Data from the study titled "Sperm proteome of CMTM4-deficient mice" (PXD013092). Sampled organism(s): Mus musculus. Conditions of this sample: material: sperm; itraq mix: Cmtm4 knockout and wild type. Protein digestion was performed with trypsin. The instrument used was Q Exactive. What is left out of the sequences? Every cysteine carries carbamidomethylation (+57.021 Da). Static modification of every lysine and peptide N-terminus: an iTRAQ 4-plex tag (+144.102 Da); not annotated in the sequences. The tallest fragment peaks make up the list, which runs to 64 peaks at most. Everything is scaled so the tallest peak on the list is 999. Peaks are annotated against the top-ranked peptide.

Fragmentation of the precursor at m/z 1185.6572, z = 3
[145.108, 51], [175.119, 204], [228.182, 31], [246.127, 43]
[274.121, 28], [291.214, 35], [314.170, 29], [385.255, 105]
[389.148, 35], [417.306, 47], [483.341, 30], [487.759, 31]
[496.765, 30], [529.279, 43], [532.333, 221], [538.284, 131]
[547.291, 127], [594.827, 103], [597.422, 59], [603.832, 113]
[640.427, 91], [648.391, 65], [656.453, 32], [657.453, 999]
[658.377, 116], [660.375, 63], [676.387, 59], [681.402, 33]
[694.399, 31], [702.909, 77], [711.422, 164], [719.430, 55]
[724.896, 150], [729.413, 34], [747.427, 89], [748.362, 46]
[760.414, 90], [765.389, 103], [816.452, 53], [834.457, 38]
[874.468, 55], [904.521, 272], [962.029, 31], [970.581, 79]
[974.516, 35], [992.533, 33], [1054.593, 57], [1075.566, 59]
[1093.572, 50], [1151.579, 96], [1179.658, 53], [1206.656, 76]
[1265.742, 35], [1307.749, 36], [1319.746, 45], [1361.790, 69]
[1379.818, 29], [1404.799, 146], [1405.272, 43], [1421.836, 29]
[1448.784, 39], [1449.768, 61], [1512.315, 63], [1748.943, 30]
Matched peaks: whole tag (145.108); y1 (175.119); CI-CO internal (246.127); CI internal (274.121); LEA internal (314.170); y3 (385.255); LDC internal (389.148); b1 (417.306); KPL internal (483.341); b8-H2O++ (487.759); b8++ (496.765); b2 (532.333); b9-H2O++ (538.284); b9++ (547.291); b10-H2O++ (594.827); b10++ (603.832); y4-NH3 (640.427); a4 (648.391); y4 (657.453); b4-H2O (658.377); b11++ (660.375); b4 (676.387); y11-NH3++ (702.909); y11++ (711.422); a5 (719.430); b12++ (724.896); b5-H2O (729.413); b5 (747.427); b13++ (760.414); b6-H2O (816.452); b6 (834.457); b15++ (874.468); y14++ (904.521); y15++ (962.029); y7 (970.581); b8-H2O (974.516); b8 (992.533); b9-H2O (1075.566); b9 (1093.572); precursor-H2O+++ (1179.658); b10 (1206.656); y10-NH3 (1307.749); b11 (1319.746); y11 (1421.836); b12 (1448.784); b25++ (1449.768); y27++ (1512.315)
Proposed peptide: KDGSASGTTLLEALDCILPPTRPTDKPLR
Posterior probability: 99%
Modified residues: only the fixed ones
Explained intensity: 83%
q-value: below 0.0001
Protein: Elongation factor 1-alpha 1 (Eef1a1, P10126)
Location: 219-247
Taxon: Mus musculus
Order not shown by the fragments: G3-S4, G7-T8, C16-L18, P19-R22, P23-D25, P27-L28